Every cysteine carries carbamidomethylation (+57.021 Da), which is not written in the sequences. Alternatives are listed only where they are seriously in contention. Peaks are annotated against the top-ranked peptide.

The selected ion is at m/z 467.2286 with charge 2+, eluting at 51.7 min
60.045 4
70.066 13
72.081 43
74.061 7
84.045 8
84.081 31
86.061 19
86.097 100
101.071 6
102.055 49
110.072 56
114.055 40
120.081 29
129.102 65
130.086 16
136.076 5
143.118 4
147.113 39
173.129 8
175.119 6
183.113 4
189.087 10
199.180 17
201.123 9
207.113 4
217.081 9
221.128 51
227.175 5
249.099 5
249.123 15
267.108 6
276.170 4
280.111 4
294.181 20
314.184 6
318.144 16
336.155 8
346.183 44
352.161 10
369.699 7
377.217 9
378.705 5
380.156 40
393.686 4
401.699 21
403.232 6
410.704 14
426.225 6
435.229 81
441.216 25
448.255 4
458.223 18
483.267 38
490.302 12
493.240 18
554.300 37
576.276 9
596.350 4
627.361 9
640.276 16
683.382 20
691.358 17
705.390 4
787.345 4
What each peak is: 147.113 = y1, 294.181 = y2, 441.216 = y3, 554.300 = y4, 691.358 = y5, 346.183 = y5²⁺, 410.704 = y6²⁺, 114.055 = b1, 380.156 = b3, 493.240 = b4, 640.276 = b5, 787.345 = b6, 129.102 = y1-H2O, 130.086 = y1-NH3, 276.170 = y2-H2O, 377.217 = y3-CH4SO, 490.302 = y4-CH4SO, 627.361 = y5-CH4SO, 314.184 = y5-CH4SO²⁺, 378.705 = y6-CH4SO²⁺, 401.699 = y6-H2O²⁺, 576.276 = b5-CH4SO, 86.061 = a1, 352.161 = a3, 435.229 = prec-CH4SO²⁺, 458.223 = prec-H2O²⁺, 249.099 = int. EH-H2O, 267.108 = int. EH, 84.045 = imm E-H2O, 84.081 = imm K-NH3, 86.097 = imm L/I, 102.055 = imm E, 110.072 = imm H, 120.081 = imm F
First choice: (+42.01)-AEHLM(+15.99)FK (confidence 99%)
Modifications: acetylation on the N-terminus and oxidation on M5; Elemental formula: C42H64N10O12S; Theoretical neutral mass: 932.4426 Da; Matched intensity: 72%; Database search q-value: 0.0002; Source protein: Guanine nucleotide-binding protein subunit beta-like protein (CNAG_05465, J9W3X8); Residues: 2-8; Measured neutral mass: 932.443 Da; Stretches of unproven order: none

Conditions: The biological source of the sample is Cryptococcus neoformans VNI. Cells were broken by bead beating in lysis buffer and the cytoplasmic extract was cleaned on a concentrator gel. Proteins were reduced, alkylated and digested in-gel with trypsin. Label-free nanoLC-MS/MS was run on an EASY-nLC1000 with a Q Exactive HF. The sample: strain: clinical isolate 2807 (VNI); material: cytoplasmic protein extract of yeast cells; medium: minimal medium. Digestion was done with trypsin. The mass spectrometer used for acquisition was Q Exactive HF.